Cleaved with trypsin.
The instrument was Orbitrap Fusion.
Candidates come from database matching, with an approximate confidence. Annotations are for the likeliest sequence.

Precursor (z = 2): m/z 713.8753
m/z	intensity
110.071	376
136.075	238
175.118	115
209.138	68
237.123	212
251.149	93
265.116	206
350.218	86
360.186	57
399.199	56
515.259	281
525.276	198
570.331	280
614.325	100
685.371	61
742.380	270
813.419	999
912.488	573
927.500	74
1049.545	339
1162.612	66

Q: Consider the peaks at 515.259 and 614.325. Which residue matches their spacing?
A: Measured gap 99.066 versus residue mass 99.068: a match to valine (V).

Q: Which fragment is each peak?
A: 110.07: imm. H; 136.08: imm. Y; 175.12: y1; 237.12: a2; 251.15: int(LH); 265.12: b2; 350.22: int(LHV); 360.19: b3-H2O; 515.26: b4; 525.28: y10²⁺; 570.33: y5; 614.33: b5; 685.37: b6; 742.38: b7; 813.42: y8; 912.49: y9; 1049.55: y10; 1162.61: y11

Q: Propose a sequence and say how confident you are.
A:
1. TYLHVAGDNLPAR: 99%

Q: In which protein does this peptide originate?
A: HNH nuclease domain-containing protein (CHLRE_09g403900v5, A8J1M7), residues 270 to 282.